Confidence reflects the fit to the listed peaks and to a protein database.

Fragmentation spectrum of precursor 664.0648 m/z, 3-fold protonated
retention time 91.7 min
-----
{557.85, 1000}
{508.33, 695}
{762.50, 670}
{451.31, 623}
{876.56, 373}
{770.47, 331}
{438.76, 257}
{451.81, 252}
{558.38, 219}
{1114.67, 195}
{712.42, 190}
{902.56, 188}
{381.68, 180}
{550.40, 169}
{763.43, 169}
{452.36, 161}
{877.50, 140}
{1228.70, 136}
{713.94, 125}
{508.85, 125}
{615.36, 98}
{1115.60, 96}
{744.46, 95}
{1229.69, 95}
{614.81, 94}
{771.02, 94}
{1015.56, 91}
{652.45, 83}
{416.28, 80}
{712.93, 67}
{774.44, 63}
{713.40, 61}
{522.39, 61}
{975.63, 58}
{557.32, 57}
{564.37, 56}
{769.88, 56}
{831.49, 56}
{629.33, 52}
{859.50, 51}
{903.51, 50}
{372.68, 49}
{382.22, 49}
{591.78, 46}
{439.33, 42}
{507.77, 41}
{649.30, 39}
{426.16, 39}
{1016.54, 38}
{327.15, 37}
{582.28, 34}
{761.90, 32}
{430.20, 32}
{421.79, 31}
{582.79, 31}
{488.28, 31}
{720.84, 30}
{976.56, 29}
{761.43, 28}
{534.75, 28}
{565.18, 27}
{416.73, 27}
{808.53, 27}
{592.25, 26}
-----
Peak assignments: 451.31 -> y_1 | 550.40 -> y_2 | 762.50 -> y_4 | 381.68 -> y_4²⁺ | 876.56 -> y_5 | 438.76 -> y_5²⁺ | 975.63 -> y_6 | 488.28 -> y_6²⁺ | 774.44 -> b_5 | 831.49 -> b_6 | 416.28 -> b_6²⁺ | 902.56 -> b_7 | 451.81 -> b_7²⁺ | 1015.56 -> b_8 | 508.33 -> b_8²⁺ | 1114.67 -> b_9 | 557.85 -> b_9²⁺ | 1228.70 -> b_10 | 615.36 -> b_10²⁺ | 720.84 -> b_12²⁺ | 770.47 -> b_13²⁺ | 744.46 -> y_4-H2O | 859.50 -> y_5-NH3 | 761.43 -> b_13-H2O²⁺ | 763.43 -> y_4 isotope | 877.50 -> y_5 isotope | 903.51 -> b_7 isotope | 976.56 -> y_6 isotope | 1016.54 -> b_8 isotope | 1115.60 -> b_9 isotope | 1229.69 -> b_10 isotope
Rank 1: [+304.2071]-AN[+0.9840]GILGALVNPDVK[+304.2071]
Probability correct: 90%
Modifications: a TMTpro tag on the N-terminus, deamidation on N2 and a TMTpro tag on K14
Elemental formula: C77[13C]14H154N18[15N]4O26
Monoisotopic mass: 1989.1756 Da
Intensity explained: 75%
Backbone bonds with an ion: 8 of 13
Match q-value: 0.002

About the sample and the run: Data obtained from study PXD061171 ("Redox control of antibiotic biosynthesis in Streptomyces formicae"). The sample comes from Streptomyces formicae. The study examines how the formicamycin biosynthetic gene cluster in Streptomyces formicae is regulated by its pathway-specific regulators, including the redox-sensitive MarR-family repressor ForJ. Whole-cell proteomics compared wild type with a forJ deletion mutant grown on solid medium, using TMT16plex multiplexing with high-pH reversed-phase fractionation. The sample: material: whole-cell biomass; medium: SFM agar; time: 5 days growth. Protein digestion was performed with trypsin. Note that the data were acquired on Orbitrap Eclipse with CID fragmentation. Low-resolution MS/MS; allow 0.5 m/z on fragment masses.